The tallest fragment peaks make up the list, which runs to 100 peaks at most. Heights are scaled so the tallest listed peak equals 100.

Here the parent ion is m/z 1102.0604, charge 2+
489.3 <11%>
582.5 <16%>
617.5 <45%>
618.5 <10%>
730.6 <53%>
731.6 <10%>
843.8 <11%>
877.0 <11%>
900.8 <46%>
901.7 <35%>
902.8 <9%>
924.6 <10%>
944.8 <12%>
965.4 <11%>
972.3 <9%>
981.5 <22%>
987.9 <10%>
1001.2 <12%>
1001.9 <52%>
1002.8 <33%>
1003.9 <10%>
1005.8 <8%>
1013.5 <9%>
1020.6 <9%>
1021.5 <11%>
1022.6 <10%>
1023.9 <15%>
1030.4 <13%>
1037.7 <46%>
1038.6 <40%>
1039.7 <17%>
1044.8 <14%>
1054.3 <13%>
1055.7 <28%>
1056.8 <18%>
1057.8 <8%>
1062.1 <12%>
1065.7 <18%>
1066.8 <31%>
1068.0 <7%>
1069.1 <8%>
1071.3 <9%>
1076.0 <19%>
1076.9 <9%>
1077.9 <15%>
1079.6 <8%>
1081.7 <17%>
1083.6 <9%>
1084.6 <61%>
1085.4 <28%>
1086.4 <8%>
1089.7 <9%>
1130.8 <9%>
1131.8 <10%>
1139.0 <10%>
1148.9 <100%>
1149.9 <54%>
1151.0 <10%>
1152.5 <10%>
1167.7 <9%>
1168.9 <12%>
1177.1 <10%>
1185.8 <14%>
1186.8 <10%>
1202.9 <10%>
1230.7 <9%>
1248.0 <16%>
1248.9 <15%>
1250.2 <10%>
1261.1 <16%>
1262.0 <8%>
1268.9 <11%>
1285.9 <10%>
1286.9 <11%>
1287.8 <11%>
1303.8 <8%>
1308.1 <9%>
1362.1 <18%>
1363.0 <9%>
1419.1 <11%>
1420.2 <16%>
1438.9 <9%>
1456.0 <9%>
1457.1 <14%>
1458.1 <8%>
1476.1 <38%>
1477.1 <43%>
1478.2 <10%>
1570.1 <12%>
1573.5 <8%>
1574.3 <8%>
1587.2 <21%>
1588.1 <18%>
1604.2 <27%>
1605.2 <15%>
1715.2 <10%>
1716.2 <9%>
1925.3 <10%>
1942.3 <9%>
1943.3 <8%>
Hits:
1. ELNNEQGGNVFTGLIQNISR | high
Mods: none
Elemental formula: C93H151N29O33
Calculated mass: 2202.1029 Da
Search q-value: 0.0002
Measured neutral mass: 2202.106 Da
Order not shown by the fragments: E1-E5, N17-I18, S19-R20
Assigned peaks: 489.3 = y4 | 617.5 = y5 | 730.6 = y6 | 843.8 = y7 | 900.8 = y8 | 1001.9 = y9 | 1148.9 = y10 | 1248.0 = y11 | 1362.1 = y12 | 1419.1 = y13 | 1476.1 = y14 | 1604.2 = y15 | 1055.7 = b10 | 1202.9 = b11 | 1303.8 = b12 | 1942.3 = b18 | 1131.8 = y10-NH3 | 582.5 = b5-H2O | 1185.8 = b11-NH3 | 1285.9 = b12-H2O | 1456.0 = b14-H2O | 1570.1 = b15-NH3 | 1037.7 = b10-H2O or y19²⁺ | 1587.2 = b15 or y15-NH3 | 1715.2 = b16 or y16-H2O | 618.5 = y5 13C | 731.6 = y6 13C | 1002.8 = y9 13C | 1056.8 = b10 13C | 1149.9 = y10 13C | 1186.8 = b11-NH3 13C | 1248.9 = y11 13C | 1363.0 = y12 13C | 1477.1 = y14 13C | 1605.2 = y15 13C

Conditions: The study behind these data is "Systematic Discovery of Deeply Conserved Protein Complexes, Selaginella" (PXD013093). Origin (species): Selaginella moellendorffii. Sample conditions: run type: fraction series; material: green tissue; extract: native protein extract, size exclusion chromatography; fraction: SEC fraction 12. Proteolysis: trypsin. Instrument = Orbitrap Fusion Lumos. The fragment scans are low resolution (about ±0.5 m/z).